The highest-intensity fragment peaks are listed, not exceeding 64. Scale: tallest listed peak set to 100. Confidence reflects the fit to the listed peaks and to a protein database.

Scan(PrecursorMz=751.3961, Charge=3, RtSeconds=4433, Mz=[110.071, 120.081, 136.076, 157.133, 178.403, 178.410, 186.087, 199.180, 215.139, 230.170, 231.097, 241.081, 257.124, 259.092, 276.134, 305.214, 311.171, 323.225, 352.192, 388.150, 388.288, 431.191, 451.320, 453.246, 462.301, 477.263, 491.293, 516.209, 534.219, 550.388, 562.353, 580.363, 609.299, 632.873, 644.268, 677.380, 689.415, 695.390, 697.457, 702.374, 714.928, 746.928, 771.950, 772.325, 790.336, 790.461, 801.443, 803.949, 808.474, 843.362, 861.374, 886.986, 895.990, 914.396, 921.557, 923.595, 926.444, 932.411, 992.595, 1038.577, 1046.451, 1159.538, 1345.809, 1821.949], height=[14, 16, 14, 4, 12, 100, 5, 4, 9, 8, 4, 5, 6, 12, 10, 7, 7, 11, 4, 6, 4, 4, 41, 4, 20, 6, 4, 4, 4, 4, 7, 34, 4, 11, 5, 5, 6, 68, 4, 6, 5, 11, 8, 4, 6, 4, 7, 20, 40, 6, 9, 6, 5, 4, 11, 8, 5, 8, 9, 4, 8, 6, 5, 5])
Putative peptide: EEFQQQAANLTAIIDEK[+304.2071] (high)
Modifications: a TMTpro tag on K17
Molecular formula: C92[13C]7H159N23[15N]2O34
Precursor error: +0.4 ppm
Intensity explained: 51%
Bond coverage: 13 of 16
Organism: Homo sapiens
Neutral mass: 2251.166 Da
Residues whose order the peaks leave open: F3-Q4
Fragment assignments: 451.32 is y1; 580.36 is y2; 695.39 is y3; 808.47 is y4; 921.56 is y5; 992.60 is y6; 259.09 is b2; 534.22 is b4; 790.34 is b6; 861.37 is b7; 932.41 is b8; 1046.45 is b9; 1159.54 is b10; 562.35 is y2-H2O; 677.38 is y3-H2O; 790.46 is y4-H2O; 241.08 is b2-H2O; 388.15 is b3-H2O; 516.21 is b4-H2O; 644.27 is b5-H2O; 772.33 is b6-H2O; 843.36 is b7-H2O; 914.40 is b8-H2O; 231.10 is a2; 186.09 is int(AN); 215.14 is int(LT); 257.12 is int(QQ); 276.13 is int(FQ); 120.08 is imm F; 305.21 is tag ion

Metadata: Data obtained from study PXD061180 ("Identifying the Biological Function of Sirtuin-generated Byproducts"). Organism of origin: Homo sapiens. Conditions of this sample: strain: HCT116; material: cell lysate; extract: soluble fraction after 48-58 °C heat gradient; multiplexed treatments: water control, O-acetyl-ADP-ribose, ADP-ribose, nicotinamide, NAD, AMP (1 mM each). Protease: trypsin. Instrument: Orbitrap Fusion Lumos; fragmentation: HCD.